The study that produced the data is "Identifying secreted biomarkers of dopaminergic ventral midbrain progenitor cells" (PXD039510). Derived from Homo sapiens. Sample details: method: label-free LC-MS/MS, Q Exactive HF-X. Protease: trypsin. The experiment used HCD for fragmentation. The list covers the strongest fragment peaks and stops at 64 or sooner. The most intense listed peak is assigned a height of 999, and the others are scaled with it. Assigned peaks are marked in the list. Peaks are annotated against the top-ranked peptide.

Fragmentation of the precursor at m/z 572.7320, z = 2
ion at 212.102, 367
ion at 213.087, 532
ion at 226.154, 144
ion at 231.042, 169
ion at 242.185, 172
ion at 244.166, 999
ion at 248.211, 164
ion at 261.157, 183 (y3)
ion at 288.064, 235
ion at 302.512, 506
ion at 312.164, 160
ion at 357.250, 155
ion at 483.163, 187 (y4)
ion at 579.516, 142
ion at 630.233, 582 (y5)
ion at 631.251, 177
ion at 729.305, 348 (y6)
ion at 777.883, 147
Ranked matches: {"DNWVFC(cys)GGK": "probable, 90%"}
Monoisotopic mass: 1143.4478 Da | Cleavages seen: 4 of 8 | Organism: Homo sapiens | Precursor neutral mass: 1143.449 Da